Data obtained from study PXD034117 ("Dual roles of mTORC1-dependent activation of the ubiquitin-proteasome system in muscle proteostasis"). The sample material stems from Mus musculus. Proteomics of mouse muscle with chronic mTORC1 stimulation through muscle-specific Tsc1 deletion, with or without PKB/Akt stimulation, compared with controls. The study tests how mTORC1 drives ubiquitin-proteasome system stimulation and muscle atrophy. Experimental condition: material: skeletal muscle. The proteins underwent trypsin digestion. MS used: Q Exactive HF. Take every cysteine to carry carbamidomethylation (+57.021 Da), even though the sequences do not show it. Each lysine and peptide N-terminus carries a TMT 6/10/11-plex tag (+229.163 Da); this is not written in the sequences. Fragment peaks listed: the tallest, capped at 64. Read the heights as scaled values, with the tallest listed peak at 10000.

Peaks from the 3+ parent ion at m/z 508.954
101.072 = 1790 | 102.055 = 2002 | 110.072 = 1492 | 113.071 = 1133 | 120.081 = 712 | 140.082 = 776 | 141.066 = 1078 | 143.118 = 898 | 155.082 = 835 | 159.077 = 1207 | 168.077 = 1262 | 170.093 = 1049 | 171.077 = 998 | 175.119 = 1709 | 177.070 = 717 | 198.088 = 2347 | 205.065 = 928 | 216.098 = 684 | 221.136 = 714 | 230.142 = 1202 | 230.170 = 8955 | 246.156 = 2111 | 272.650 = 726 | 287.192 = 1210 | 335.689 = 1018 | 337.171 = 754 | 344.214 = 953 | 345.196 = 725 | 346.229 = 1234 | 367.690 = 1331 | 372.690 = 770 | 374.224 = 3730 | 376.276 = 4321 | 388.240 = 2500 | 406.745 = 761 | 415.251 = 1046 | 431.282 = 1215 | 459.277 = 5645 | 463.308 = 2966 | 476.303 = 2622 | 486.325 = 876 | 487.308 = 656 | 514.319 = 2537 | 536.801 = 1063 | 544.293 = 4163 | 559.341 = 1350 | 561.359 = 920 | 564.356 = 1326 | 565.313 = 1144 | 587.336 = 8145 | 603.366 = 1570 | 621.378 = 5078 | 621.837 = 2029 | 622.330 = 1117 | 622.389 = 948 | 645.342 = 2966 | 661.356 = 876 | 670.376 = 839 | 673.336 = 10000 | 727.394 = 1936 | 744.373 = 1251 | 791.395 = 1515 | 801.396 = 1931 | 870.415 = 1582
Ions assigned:
whole tag 230.170
b4 587.336
b3 459.277
y4 621.378
y1 376.276
y2 463.308
b2 388.240
b6-64 727.394
imm Q 101.072
y4-18 603.366
b6 791.395
a4 559.341
y3 564.356
a3 431.282
b1 287.192
b5-64 670.376
Proposed peptides:
  GTAQM(ox)GLGTSK [firm, 99%]
Mods: oxidation on M5
Calculated mass: 1523.8383 Da
Matched intensity: 41%
Bond coverage: 9 of 10
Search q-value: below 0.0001
Protein's organism: Mus musculus
Observed mass: 1523.840 Da